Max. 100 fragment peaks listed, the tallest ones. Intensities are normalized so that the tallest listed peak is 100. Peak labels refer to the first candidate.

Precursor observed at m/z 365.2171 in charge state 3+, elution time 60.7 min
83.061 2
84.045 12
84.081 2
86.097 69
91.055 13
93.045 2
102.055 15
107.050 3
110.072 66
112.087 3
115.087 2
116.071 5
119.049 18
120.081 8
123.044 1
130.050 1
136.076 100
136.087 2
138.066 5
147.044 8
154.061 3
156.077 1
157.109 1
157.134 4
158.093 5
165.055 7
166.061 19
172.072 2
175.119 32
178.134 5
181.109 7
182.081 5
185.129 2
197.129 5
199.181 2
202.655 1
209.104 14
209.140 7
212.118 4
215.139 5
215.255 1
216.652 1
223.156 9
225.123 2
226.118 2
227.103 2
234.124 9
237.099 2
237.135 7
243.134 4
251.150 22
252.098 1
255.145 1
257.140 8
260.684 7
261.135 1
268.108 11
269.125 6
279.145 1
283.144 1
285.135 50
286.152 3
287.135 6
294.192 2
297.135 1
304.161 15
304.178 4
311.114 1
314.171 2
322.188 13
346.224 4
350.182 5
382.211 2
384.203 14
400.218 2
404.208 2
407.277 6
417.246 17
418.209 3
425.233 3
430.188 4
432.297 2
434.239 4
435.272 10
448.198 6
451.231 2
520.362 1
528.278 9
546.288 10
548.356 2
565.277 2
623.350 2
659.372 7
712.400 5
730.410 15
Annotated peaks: 84.045 is E-H2O immonium, 86.097 is L/I immonium, 102.055 is E immonium, 110.072 is H immonium, 112.087 is R-NH3 immonium, 157.109 is y1-H2O, 158.093 is y1-NH3, 175.119 is y1, 199.181 is a2, 286.152 is y2-H2O, 287.135 is y2-NH3, 304.161 is y2, 314.171 is int(AIE), 322.188 is int(LHA), 346.224 is b3-H2O, 400.218 is y3-NH3, 407.277 is a4, 417.246 is y3, 425.233 is y7-H2O(2+), 434.239 is y7(2+), 435.272 is b4, 451.231 is int(HAIE), 520.362 is a5, 528.278 is y4-H2O, 546.288 is y4, 548.356 is b5, 659.372 is y5, 712.400 is y6-H2O, 730.410 is y6
Top candidate: LLHAIELER - 99%
PTMs: none | Intensity explained: 42% | Cleavages seen: 7 of 8 | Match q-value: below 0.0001 | Order not fixed by the main ion series: none

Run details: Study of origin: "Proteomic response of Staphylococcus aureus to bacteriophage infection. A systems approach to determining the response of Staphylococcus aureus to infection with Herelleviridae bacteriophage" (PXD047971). Species sampled: Staphylococcus aureus. Recorded for this sample: strain: SA191REV (sequence type 239); material: cells; medium: LB. The proteins underwent trypsin digestion. Instrument: Q Exactive HF.